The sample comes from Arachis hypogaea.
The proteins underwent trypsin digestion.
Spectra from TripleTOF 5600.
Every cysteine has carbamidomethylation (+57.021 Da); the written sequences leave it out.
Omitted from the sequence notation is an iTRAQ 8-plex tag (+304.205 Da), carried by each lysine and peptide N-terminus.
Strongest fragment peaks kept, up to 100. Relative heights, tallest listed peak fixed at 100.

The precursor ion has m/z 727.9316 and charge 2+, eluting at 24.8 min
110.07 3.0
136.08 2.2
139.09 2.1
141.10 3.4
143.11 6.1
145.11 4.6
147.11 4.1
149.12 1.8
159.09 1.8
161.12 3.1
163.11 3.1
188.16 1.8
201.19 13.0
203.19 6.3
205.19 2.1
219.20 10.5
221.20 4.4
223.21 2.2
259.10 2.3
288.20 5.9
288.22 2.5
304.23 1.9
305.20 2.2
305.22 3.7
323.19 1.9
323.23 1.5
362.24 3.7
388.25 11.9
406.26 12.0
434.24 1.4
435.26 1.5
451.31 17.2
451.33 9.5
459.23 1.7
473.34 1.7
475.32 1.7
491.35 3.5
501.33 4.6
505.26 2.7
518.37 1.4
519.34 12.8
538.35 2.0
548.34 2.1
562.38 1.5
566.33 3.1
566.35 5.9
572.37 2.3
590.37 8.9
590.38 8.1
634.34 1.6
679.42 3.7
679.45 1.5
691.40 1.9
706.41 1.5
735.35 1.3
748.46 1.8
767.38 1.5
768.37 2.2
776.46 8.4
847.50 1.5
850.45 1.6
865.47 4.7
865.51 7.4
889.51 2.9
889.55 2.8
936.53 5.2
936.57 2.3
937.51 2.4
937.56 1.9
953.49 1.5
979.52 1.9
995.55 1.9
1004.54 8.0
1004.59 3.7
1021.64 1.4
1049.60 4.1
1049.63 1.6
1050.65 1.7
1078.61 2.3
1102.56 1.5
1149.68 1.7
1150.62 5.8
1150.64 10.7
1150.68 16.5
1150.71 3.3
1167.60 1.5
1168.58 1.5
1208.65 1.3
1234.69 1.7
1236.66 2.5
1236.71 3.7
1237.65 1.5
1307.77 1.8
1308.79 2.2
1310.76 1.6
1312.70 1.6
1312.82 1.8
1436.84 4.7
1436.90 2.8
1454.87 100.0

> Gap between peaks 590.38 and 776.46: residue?
Here the gap is 186.08, a match for tryptophan (W) with its residue mass of 186.08.

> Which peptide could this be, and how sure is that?
  TIAWLDK (confidence 0.99)

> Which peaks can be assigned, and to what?
159.09 → W immonium
406.26 → b1
451.31 → y1
491.35 → a2
501.33 → b2-18
519.34 → b2
548.34 → y2-18
562.38 → a3
566.35 → y2
572.37 → b3-18
590.38 → b3
679.42 → y3
748.46 → a4
776.46 → b4
847.50 → y4-18
865.51 → y4
889.55 → b5
936.53 → y5
1004.59 → b6
1049.63 → y6